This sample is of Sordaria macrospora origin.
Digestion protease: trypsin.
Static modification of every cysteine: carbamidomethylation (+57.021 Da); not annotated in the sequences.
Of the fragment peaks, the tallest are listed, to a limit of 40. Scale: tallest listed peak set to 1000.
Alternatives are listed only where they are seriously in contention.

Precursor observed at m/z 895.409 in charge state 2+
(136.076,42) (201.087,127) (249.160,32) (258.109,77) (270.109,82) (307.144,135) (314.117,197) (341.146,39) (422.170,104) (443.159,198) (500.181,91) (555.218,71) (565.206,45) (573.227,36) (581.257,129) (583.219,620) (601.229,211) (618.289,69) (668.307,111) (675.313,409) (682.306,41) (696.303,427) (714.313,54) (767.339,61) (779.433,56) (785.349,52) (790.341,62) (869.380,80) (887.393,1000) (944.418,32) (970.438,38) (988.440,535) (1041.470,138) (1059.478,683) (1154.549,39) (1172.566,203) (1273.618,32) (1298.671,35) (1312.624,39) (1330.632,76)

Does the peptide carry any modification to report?
None to report.

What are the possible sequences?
{"CVAEGTIATPDGPVDCK": "99%"}

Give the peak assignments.
201.087 is internal AE | 258.109 is internal AEG | 270.109 is internal PDG | 307.144 is y2 | 422.170 is y3 | 581.257 is internal PDGPVD | 618.289 is y5 | 675.313 is y6 | 790.341 is y7 | 869.380 is y8-H2O | 887.393 is y8 | 970.438 is y9-H2O | 988.440 is y9 | 1041.470 is y10-H2O | 1059.478 is y10 | 1154.549 is y11-H2O | 1172.566 is y11 | 1273.618 is y12 | 1312.624 is y13-H2O | 1330.632 is y13

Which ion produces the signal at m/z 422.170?
For m/z 422.170, the assignment is y3: the last 3 residues (DCK), charge 1+.

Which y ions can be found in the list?
y2, y3, y5, y6, y7, y8, y9, y10, y11, y12 and y13.